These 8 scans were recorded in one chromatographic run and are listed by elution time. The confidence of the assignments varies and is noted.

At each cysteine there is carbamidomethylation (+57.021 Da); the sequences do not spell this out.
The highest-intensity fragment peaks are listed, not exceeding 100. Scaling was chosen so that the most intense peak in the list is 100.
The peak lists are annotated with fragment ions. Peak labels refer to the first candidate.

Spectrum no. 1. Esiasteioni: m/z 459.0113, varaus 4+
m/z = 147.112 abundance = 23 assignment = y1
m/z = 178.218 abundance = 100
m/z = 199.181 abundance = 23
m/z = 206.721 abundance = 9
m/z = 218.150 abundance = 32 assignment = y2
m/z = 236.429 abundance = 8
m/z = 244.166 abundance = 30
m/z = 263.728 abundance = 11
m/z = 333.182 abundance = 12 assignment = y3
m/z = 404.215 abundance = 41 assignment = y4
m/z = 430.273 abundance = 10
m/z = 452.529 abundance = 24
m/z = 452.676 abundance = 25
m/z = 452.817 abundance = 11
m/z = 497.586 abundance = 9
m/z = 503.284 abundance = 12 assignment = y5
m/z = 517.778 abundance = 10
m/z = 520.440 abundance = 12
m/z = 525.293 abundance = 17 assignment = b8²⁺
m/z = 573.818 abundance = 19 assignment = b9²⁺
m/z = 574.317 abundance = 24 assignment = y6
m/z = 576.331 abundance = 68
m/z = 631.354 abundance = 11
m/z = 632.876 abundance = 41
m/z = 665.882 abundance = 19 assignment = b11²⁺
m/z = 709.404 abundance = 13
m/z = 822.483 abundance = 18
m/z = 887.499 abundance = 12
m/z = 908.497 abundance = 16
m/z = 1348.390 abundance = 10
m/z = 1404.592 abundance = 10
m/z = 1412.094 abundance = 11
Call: K(gg)IVKEAHEPLAVADAK, more likely than not, 70%; KIVK(gg)EAHEPLAVADAK, less likely, 30%

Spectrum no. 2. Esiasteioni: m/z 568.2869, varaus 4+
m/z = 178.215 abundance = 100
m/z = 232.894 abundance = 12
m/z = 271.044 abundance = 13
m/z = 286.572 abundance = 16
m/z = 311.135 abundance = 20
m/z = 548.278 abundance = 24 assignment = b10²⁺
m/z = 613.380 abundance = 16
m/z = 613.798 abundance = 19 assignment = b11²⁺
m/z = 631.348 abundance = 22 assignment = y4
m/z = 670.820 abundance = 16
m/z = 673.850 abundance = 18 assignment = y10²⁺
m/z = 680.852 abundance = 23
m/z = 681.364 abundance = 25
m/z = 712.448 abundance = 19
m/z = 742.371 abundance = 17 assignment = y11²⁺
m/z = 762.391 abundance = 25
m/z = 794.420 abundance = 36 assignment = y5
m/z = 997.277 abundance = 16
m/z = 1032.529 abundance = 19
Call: ERPAYAVHGNMLHYVK(gg)DR, highly likely, 90%
Modifications: a diglycine remnant of ubiquitin on K16
Formula: C99H152N32O28S

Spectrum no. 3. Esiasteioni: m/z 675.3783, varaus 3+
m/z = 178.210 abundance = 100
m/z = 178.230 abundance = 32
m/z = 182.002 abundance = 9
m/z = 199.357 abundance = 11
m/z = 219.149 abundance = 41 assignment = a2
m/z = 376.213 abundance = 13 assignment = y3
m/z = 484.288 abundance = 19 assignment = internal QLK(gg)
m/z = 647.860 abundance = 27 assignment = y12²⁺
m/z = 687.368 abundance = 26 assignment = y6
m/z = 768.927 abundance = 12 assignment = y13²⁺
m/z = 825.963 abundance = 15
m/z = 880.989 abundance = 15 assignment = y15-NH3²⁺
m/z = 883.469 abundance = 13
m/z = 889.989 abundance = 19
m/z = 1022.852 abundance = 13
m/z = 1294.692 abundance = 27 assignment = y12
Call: FVQLK(gg)PGEKPVPVDQTK, highly likely, 90%
Modifications: a diglycine remnant of ubiquitin on K5
Formula: C92H150N24O27

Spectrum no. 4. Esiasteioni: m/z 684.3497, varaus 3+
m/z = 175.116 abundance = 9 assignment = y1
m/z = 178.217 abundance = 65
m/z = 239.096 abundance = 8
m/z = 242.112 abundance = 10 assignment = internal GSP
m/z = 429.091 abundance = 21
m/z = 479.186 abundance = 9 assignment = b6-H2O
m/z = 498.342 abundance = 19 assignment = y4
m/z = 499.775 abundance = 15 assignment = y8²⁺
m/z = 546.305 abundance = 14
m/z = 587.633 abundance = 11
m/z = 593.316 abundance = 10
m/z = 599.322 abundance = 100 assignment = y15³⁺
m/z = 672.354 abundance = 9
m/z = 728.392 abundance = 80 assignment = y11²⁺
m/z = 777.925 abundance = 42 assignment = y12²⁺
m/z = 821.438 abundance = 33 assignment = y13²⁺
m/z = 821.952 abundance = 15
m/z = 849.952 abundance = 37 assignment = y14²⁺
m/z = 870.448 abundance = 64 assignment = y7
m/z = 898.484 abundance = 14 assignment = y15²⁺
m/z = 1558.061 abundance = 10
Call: (pyro)-QGSPGSVSK(gg)QKPCDLPLR, highly likely, 90%; (pyro)-QGSPGSVSKQK(gg)PCDLPLR, less likely, 10%
Modifications: cyclisation to pyroglutamate on the N-terminus and a diglycine remnant of ubiquitin on K9
Formula: C86H143N27O29S

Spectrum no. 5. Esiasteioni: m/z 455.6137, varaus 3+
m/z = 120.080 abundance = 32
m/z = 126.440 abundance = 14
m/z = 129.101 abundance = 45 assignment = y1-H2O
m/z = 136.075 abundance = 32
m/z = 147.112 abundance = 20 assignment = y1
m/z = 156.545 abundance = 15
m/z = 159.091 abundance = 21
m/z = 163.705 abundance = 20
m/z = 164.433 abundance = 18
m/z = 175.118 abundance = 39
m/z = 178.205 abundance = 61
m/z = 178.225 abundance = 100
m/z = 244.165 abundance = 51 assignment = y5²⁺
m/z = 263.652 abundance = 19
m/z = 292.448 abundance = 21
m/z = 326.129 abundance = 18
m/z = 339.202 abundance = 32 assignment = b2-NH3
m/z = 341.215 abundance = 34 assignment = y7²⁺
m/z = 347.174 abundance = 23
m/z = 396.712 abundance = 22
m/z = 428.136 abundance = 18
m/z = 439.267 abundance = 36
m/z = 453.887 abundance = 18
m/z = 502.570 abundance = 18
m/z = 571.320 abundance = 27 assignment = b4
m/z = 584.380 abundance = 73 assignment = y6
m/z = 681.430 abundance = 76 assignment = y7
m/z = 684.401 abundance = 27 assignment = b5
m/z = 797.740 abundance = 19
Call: LK(gg)QSLPPGLAVK, highly likely, 90%
Modifications: a diglycine remnant of ubiquitin on K2
Formula: C62H109N17O17

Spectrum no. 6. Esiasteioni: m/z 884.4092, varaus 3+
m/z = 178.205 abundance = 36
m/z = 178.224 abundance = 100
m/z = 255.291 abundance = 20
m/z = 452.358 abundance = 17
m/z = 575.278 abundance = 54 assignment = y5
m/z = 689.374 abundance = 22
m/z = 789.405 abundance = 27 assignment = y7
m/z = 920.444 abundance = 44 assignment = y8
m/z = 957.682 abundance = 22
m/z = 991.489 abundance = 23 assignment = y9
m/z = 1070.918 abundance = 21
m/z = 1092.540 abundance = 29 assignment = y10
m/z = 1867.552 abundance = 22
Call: IK(gg)DDGPSQSESATETAMTLPSESR, about even, 60%

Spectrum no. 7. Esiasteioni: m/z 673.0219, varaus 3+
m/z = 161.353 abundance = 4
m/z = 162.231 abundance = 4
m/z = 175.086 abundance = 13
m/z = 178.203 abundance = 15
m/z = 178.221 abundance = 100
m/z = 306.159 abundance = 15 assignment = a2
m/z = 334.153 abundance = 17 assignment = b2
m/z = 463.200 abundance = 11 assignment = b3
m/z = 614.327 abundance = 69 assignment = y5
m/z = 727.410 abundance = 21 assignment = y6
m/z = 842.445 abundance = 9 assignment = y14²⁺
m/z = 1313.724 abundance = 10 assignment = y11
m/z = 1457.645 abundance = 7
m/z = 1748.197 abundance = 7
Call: FWEIQGSSLK(gg)IPNVER, highly likely, 90%
Modifications: a diglycine remnant of ubiquitin on K10
Formula: C91H141N25O27

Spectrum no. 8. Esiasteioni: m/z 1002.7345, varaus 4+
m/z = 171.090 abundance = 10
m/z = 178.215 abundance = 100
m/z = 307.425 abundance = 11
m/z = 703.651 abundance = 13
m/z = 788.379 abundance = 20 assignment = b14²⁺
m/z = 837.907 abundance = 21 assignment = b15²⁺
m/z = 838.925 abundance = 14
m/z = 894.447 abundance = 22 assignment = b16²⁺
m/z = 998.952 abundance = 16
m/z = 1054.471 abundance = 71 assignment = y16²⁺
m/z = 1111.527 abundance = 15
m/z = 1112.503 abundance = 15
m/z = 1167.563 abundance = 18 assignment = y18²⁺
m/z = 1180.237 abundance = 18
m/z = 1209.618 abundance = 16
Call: MEIVDHALHALTDEVIIPHSGWEREPNEDCK(gg)PR, about even, 60%

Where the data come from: The sample analysed here came from Homo sapiens. Sample conditions: strain: HEK293T; material: cells; genotype: mysterin RING finger and ATPase mutant (H4014N/K2426A/K2775A) overexpression; extract: K-ε-GG ubiquitin remnant peptide enrichment. Proteins were cut into peptides with trypsin. Spectra from Orbitrap Fusion Lumos, fragmentation method HCD.